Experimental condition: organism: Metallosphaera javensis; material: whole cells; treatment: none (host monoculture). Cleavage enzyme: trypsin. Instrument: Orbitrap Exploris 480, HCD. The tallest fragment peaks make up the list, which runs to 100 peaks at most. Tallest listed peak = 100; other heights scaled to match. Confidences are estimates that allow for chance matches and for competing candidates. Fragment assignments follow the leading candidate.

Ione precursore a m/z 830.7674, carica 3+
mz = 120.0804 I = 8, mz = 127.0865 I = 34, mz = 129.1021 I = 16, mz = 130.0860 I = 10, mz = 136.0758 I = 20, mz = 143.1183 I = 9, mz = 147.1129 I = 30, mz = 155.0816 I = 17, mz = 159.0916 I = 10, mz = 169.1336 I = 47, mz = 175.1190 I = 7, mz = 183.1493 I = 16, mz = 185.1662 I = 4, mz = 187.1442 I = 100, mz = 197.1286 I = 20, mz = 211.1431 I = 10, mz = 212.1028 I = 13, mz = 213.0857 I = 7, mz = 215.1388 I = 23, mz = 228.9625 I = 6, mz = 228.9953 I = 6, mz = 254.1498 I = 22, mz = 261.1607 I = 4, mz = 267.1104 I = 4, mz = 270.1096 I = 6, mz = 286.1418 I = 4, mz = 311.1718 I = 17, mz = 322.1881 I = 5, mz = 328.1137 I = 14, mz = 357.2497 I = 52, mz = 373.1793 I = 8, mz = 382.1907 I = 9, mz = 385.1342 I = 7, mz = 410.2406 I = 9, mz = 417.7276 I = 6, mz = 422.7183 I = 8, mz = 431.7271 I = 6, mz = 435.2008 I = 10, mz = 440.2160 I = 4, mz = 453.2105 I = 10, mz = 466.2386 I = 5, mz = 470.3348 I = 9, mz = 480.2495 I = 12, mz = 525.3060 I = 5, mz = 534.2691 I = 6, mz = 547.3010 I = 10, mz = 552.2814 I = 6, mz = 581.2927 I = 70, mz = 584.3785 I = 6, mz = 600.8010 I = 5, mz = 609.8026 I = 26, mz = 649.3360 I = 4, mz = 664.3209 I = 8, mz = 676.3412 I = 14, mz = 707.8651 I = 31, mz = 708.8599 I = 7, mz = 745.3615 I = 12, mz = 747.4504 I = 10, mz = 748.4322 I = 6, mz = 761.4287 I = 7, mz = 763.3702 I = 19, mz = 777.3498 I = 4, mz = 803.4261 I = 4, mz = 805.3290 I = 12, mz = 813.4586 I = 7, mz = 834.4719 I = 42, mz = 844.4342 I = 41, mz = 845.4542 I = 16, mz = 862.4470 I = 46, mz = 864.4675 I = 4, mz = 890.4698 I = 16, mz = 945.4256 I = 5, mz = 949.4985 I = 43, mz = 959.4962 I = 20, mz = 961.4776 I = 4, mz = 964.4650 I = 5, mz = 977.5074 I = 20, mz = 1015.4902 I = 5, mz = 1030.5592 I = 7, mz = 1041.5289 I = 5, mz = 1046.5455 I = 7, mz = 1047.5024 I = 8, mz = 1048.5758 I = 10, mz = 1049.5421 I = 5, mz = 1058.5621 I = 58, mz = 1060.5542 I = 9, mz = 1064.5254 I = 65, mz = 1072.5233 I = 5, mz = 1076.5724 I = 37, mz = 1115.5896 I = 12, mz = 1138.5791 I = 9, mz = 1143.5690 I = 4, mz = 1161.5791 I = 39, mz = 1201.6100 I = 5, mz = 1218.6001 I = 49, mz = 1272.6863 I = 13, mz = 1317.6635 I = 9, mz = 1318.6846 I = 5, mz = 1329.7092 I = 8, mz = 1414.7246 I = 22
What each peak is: -
Proposed peptide: none found